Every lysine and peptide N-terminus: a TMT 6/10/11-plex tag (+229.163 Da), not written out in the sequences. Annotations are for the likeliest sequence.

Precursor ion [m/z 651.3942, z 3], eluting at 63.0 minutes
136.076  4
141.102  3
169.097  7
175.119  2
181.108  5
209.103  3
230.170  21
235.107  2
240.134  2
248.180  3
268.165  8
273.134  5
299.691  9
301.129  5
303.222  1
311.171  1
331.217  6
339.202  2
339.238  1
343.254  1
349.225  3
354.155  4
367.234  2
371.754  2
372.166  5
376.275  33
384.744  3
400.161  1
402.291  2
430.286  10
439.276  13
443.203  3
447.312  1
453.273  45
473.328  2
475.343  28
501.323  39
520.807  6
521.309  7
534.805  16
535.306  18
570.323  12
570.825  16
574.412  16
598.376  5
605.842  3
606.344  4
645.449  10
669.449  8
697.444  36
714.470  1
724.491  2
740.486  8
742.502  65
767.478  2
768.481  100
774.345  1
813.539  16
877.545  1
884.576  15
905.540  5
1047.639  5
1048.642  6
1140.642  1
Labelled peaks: y1 = 376.275, y2 = 475.343, y3 = 574.412, y4 = 645.449, y5 = 742.502, y5 2+ = 371.754, y6 = 813.539, y7 = 884.576, y8 = 1047.639, b1 = 331.217, b2 = 430.286, b3 = 501.323, b4 = 598.376, b5 = 697.444, b6 = 768.481, b7 = 905.540, b7 2+ = 453.273, b8 2+ = 534.805, b9 2+ = 570.323, b10 2+ = 605.842, a1 = 303.222, a2 = 402.291, a3 = 473.328, a5 = 669.449, a6 = 740.486, a7 = 877.545, int(AP-CO) = 141.102, int(AP) = 169.097, int(AH-CO) = 181.108, int(AH) = 209.103, int(YA) = 235.107, int(AAP) = 240.134, int(VAP) = 268.165, int(HY-CO) = 273.134, int(HY) = 301.129, int(AAPA) = 311.171, int(APVA) = 339.202, int(VAPV) = 367.234, int(AHY) = 372.166, int(AHYA) = 443.203, imm. Y = 136.076, intact tag = 230.170, b8 2+ isotope = 535.306, b9 2+ isotope = 570.825, b10 2+ isotope = 606.344, y8 isotope = 1048.642
Proposed sequence: TVAPVAHYAAPAVVK 0.99
PTMs: only the fixed ones
Calculated mass: 1951.1661 Da
Matched intensity: 91%
Bond coverage: 14 of 14
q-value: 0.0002
Observed mass: 1951.161 Da
Residues the ladder does not order: none

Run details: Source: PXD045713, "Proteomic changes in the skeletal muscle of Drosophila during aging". Origin (species): Drosophila melanogaster. Conditions of this sample: run type: fraction series; strain: w1118; material: thorax (skeletal muscle), male; mixed conditions: age 1 week and 8 weeks; fraction: 1. The proteins were cleaved with trypsin. For these measurements the instrument was Orbitrap Fusion and fragmentation was done by HCD.